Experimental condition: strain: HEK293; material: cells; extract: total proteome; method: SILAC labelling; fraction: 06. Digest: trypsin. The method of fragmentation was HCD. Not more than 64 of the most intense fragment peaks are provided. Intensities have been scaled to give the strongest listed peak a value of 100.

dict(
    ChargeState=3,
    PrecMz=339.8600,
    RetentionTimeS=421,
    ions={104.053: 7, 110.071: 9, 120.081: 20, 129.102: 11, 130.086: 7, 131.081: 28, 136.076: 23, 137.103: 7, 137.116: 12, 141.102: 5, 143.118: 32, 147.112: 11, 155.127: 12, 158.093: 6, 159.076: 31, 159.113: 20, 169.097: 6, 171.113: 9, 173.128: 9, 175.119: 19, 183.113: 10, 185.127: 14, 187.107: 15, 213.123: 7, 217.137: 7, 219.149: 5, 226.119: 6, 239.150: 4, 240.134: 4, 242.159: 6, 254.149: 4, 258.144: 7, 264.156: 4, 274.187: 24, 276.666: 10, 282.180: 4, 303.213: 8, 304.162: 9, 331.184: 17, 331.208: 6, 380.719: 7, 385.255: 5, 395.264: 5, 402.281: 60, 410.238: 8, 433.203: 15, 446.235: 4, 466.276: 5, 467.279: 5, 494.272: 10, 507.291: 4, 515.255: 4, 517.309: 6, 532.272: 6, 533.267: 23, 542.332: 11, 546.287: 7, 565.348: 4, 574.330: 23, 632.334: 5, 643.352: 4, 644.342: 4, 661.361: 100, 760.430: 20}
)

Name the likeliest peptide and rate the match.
{"VSAVSGDVRK": 0.99}

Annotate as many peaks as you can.
147.112	y(1)
303.213	y(2)
402.281	y(3)
517.309	y(4)
574.330	y(5)
661.361	y(6)
331.184	y(6)²⁺
760.430	y(7)
380.719	y(7)²⁺
254.149	y(7)³⁺
187.107	b(2)
258.144	b(3)
129.102	y(1)-H2O
130.086	y(1)-NH3
385.255	y(3)-NH3
643.352	y(6)-H2O
169.097	b(2)-H2O
240.134	b(3)-H2O
159.113	a(2)
131.081	internal SA-CO
143.118	internal AV-CO
159.076	internal SA
171.113	internal AV